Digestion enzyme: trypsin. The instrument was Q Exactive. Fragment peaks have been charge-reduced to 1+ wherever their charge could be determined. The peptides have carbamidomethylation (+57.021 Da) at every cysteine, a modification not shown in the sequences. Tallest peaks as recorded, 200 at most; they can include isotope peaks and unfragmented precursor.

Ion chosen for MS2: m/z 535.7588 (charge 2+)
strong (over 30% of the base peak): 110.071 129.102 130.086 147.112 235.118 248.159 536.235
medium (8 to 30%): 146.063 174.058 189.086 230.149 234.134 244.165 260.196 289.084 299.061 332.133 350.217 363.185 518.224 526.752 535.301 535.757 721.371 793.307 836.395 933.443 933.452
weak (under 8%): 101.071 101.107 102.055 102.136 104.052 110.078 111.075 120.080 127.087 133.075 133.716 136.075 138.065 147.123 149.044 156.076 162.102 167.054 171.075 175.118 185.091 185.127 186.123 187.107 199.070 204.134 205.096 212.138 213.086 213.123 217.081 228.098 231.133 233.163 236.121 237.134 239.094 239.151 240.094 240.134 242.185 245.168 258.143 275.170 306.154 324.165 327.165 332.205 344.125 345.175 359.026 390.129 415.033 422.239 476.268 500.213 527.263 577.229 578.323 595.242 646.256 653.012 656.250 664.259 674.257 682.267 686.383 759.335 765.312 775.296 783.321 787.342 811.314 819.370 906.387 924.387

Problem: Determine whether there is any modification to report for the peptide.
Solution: No, none.

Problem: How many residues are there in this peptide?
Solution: Residues: 10.

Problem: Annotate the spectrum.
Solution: 101.107 is imm K, 102.055 is imm E, 110.071 is imm H, 111.075 is imm H iso1, 129.102 is y(1)-18, 130.086 is y(1)-17, 147.112 is y(1), 235.118 is b(2), 236.121 is b(2) iso1, 242.185 is y(2)-18, 260.196 is y(2), 324.165 is y(6)-17(2+), 332.133 is b(3)-18, 476.268 is y(4), 526.752 is precursor-18(2+), 535.757 is precursor(2+), 577.229 is b(6)-18, 595.242 is b(6), 664.259 is b(7)-18, 682.267 is b(7), 721.371 is y(7), 783.321 is a(8), 793.307 is b(8)-18, 811.314 is b(8), 819.370 is y(8)-17, 836.395 is y(8), 906.387 is b(9)-18, 924.387 is b(9), 933.452 is y(9)

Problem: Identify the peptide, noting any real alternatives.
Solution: HPDGSTSELK (confidence 99%)